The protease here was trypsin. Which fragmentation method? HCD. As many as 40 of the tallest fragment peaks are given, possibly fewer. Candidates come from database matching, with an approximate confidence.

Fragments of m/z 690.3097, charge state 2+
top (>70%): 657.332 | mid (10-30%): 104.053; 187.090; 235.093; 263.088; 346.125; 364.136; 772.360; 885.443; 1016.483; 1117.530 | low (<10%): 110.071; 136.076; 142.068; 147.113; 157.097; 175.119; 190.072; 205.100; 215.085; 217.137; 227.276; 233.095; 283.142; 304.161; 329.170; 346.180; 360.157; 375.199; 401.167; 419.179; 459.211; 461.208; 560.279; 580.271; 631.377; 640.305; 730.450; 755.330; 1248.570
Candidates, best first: {"MMTMLDPANAER": "99%"}
Chemical formula: C55H94N16O19S3
Monoisotopic mass: 1378.6043 Da
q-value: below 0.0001
Observed mass: 1378.605 Da
Labelled peaks: {"175.119": "y1+", "304.161": "y2+", "375.199": "y3+", "560.279": "y5+", "657.332": "y6+", "329.170": "y6++", "772.360": "y7+", "885.443": "y8+", "1016.483": "y9+", "1117.530": "y10+", "1248.570": "y11+", "263.088": "b2+", "364.136": "b3+", "640.305": "y6-NH3+", "755.330": "y7-NH3+", "346.125": "b3-H2O+", "235.093": "a2+", "205.100": "internal-MT-CO", "215.085": "internal-MT-H2O", "233.095": "internal-MT", "283.142": "internal-PAN", "346.180": "internal-TML", "360.157": "internal-MLD", "461.208": "internal-TMLD", "104.053": "Imm-M"}